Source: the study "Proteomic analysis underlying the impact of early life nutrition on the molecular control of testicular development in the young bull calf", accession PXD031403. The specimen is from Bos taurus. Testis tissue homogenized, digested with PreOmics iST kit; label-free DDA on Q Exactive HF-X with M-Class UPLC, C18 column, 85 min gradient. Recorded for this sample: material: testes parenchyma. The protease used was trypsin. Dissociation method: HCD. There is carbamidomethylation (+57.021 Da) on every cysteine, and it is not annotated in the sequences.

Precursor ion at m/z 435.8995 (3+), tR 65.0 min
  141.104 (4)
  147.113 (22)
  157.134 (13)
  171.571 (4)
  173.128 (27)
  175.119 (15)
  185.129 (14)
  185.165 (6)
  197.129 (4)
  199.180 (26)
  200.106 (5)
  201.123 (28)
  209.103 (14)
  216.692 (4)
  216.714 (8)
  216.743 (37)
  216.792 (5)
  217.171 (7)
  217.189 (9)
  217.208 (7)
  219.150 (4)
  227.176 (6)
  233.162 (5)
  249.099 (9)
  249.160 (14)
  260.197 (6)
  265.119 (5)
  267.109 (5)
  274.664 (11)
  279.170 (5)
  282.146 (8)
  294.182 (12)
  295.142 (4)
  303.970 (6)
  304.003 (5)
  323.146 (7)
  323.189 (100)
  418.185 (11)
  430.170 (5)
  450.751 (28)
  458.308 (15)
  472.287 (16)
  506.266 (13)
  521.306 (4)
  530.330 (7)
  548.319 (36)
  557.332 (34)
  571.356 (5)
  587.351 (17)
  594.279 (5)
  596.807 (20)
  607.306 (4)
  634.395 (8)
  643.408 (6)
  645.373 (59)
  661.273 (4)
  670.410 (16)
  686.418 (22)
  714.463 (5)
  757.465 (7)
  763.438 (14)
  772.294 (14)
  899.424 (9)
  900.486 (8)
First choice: LYEHEINLFK
Estimated confidence: 0.99
Mods: none | Molecular formula: C62H92N14O17 | Precursor error: +0.1 ppm | Matched intensity: 17% | Cleavages seen: 8 of 9 | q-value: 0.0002 | Taxon: Bos taurus | Stretches of unproven order: Y2-E3
Fragment matches:
y1 147.113
a2 249.160
y2 294.182
y7^2 450.751
y8-H2O^2 506.266
y4 521.306
y9^2 596.807
y5 634.395
y6 763.438
b7 899.424
y7 900.486